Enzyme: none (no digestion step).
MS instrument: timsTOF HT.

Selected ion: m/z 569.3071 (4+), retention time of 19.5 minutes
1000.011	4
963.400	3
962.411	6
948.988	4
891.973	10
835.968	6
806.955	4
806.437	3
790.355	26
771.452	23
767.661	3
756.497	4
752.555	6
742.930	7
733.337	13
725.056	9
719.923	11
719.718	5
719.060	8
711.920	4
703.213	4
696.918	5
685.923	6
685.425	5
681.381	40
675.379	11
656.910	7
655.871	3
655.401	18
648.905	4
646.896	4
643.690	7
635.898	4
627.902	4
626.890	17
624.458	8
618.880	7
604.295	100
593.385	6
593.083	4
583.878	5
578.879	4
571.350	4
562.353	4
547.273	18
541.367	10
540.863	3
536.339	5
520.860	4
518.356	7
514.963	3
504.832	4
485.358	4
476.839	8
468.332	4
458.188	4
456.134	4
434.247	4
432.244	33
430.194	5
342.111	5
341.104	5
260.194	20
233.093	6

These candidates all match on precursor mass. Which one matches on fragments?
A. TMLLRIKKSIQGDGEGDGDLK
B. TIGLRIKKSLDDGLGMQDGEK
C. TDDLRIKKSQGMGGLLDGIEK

Option A.

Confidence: 0.99
Explained peaks: y6 at 604.30; y19^3 at 681.38; y4 at 432.24; y8 at 790.36; b14^2 at 771.45; y2 at 260.19; y5 at 547.27; y7 at 733.34; y20^3 at 725.06; b11^2 at 656.91; b13^2 at 742.93; y18^3 at 643.69; b15^2 at 835.97; b12^2 13C at 685.92; y10 at 962.41; b2 at 233.09; b10-18^2 at 583.88; b9^2 at 536.34; b12^2 at 685.43